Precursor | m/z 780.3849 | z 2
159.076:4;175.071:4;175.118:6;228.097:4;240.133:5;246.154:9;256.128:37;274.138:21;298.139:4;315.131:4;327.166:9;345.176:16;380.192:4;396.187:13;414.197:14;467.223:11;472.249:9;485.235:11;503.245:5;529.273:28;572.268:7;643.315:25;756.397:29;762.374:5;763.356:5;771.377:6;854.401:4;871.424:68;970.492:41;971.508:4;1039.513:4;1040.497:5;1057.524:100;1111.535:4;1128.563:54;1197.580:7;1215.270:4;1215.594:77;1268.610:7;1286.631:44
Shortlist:
1. SSVASASVDLNGPEAR [99%]
Calculated mass: 1558.7587 Da
Error: -2.2 ppm
Explained intensity: 92%
Backbone bonds with an ion: 13 of 15
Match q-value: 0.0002
Neutral mass: 1558.755 Da
Order not fixed by the main ion series: P13-E14
Annotation: 159.076 internal AS, 175.071 b2, 175.118 y1, 246.154 y2, 256.128 b3-H2O, 274.138 b3, 298.139 internal PEA, 327.166 b4-H2O, 345.176 b4, 414.197 b5-H2O, 472.249 y4, 485.235 b6-H2O, 503.245 b6, 529.273 y5, 572.268 b7-H2O, 643.315 y6, 756.397 y7, 771.377 p-H2O++, 854.401 y8-NH3, 871.424 y8, 970.492 y9, 1039.513 y10-H2O, 1040.497 y10-NH3, 1057.524 y10, 1111.535 y11-NH3, 1128.563 y11, 1197.580 y12-H2O, 1215.594 y12, 1268.610 y13-H2O, 1286.631 y13

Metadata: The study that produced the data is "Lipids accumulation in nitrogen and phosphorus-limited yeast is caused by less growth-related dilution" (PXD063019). The study's record names Yarrowia lipolytica and Rhodotorula toruloides. Experimental condition: strain: IFO0880; material: cells; method: label-free data-dependent acquisition, Orbitrap Fusion Lumos. Protein cleavage by trypsin. Ions fragmented via HCD.